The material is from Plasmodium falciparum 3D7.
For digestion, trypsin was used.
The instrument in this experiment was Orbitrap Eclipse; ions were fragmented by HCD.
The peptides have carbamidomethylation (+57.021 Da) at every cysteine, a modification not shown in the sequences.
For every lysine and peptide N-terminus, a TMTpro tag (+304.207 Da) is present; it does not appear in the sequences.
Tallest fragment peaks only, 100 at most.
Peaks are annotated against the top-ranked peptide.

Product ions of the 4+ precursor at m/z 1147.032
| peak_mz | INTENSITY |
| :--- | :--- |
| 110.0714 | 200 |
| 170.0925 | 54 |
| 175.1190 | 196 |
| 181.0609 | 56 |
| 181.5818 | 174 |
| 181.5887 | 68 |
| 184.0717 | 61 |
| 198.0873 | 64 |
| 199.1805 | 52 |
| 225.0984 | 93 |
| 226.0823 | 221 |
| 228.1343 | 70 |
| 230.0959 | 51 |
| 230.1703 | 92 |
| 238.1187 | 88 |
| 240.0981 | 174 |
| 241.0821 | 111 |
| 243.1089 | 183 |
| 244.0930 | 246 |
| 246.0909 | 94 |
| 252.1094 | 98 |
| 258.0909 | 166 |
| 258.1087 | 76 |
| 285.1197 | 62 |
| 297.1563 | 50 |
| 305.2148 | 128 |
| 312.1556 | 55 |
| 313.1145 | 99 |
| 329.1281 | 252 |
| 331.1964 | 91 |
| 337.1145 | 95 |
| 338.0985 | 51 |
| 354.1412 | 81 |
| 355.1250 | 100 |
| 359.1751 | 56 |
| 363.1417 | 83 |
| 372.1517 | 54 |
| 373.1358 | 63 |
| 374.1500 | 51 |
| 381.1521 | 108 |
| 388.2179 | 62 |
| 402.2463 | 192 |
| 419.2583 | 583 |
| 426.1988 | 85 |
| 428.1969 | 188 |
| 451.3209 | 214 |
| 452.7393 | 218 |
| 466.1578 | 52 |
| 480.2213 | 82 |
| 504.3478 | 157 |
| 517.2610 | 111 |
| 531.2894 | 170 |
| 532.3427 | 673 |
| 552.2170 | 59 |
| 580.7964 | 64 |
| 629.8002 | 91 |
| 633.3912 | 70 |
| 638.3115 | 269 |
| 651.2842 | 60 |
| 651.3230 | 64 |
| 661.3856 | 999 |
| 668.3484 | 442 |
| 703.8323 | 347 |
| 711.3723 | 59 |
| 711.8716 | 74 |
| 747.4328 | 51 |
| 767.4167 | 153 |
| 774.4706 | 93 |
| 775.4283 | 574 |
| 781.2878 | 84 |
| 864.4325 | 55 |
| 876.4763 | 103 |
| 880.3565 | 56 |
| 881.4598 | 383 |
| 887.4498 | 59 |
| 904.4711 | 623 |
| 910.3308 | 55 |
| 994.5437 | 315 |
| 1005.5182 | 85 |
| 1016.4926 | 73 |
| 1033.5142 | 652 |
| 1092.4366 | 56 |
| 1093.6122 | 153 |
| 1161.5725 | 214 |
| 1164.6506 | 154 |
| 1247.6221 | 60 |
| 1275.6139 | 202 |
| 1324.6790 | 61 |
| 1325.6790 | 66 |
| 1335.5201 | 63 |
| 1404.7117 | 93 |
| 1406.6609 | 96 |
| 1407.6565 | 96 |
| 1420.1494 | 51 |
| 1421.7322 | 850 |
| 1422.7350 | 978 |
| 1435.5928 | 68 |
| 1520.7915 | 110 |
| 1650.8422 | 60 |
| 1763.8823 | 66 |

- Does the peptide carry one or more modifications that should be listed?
  Yes, it has phosphorylation on S13.

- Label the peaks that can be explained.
  175.1190 y1 +R, 402.2463 y3 +NI, 531.2894 y4 +E, 668.3484 y5 +H, 767.4167 y6 +V, 881.4598 y7 +N, 994.5437 y8 +I, 1093.6122 y9 +V, 1164.6506 y10 +A, 1324.6790 y11 +C, 1421.7322 y12 +P, 711.3723 y12 2+, 1520.7915 y13 +V, 1763.8823 y15 +NE, 419.2583 b1 +N, 532.3427 b2 +I, 661.3856 b3 +E, 775.4283 b4 +N, 904.4711 b5 +E, 1033.5142 b6 +E, 1161.5725 b7 +Q, 1275.6139 b8 +N, 1406.6609 b9 +M, 651.3230 y5-NH3, 864.4325 y7-NH3, 1404.7117 y12-NH3, 887.4498 b5-NH3, 1016.4926 b6-NH3, 504.3478 a2, 633.3912 a3, 747.4328 a4, 876.4763 a5, 1005.5182 a6, 1247.6221 a8, 226.0823 EN-H2O internal, 228.1343 IN internal, 230.0959 PC-CO internal, 240.0981 EQ-H2O internal, 243.1089 QN internal, 244.0930 EN internal, 246.0909 NM internal, 252.1094 NH internal, 258.0909 PC internal, 258.1087 EQ internal, 329.1281 PCA internal, 354.1412 EQN-H2O internal, 355.1250 ENE-H2O internal, 359.1751 NML internal, 363.1417 HNE-H2O internal, 372.1517 EQN internal, 373.1358 ENE internal, 374.1500 QNM internal, 381.1521 HNE internal, 428.1969 VPCA internal, 480.2213 HNEV internal, 110.0714 immonium H, 305.2148 intact tag, 711.8716 y12 2+ 13C, 1325.6790 y11 13C, 1407.6565 b9 13C, 1422.7350 y12 13C

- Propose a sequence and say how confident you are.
  - NIENEEQNMLINS(ph)EIENDGNHNEVPCAVINVHENIR (confidence 0.99)

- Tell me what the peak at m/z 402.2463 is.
  Assignment for m/z 402.2463: y3, i.e. the last 3 residues (NIR), charge 1+.

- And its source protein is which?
  Uncharacterized protein (PF3D7_0710200, Q8IBY8), residues 2753 to 2788.